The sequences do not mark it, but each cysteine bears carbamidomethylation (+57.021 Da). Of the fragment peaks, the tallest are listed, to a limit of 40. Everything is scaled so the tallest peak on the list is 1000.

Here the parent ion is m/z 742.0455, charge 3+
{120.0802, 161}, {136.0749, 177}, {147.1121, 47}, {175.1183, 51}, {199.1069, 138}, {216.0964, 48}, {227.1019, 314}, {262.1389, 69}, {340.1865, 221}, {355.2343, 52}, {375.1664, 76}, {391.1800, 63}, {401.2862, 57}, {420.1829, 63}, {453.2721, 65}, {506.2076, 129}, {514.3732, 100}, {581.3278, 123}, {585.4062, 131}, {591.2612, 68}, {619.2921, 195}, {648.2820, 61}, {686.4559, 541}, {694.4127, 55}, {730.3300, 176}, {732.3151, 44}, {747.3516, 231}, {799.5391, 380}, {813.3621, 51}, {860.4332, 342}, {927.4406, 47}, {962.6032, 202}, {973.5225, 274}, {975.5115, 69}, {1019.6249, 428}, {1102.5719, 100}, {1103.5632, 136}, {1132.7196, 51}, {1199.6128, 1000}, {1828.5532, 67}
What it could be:
#1 FSSAWSFLVPEILQIDEDK	firm, 99%
Modified residues: none
Formula: C104H154N22O32
Calculated monoisotopic mass: 2223.1100 Da
Precursor error: +2.1 ppm
From protein: Oligopeptidase F (SAV1000, A0A0H3JQU5)
Residues: 107-125
Observed mass: 2223.115 Da
Residues the ladder does not order: F1-F7, L8-V9
What each peak is: {"120.0802": "imm(F)", "147.1121": "y1", "199.1069": "int(PE-CO)", "227.1019": "int(PE)", "262.1389": "y2", "340.1865": "int(PEI)", "355.2343": "int(ILQ)", "375.1664": "b4-H2O", "391.1800": "y3", "453.2721": "int(PEIL)", "506.2076": "y4", "581.3278": "int(PEILQ)", "619.2921": "y5", "648.2820": "b6-H2O", "694.4127": "int(PEILQI)", "730.3300": "y6-NH3", "747.3516": "y6", "813.3621": "b7", "860.4332": "y7", "973.5225": "y8", "1102.5719": "y9", "1199.6128": "y10"}

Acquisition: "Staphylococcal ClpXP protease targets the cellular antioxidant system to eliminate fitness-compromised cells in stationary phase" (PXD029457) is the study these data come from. Origin (species): Staphylococcus aureus. The protein sample was treated with trypsin for digestion. Source instrument: Orbitrap Fusion Lumos.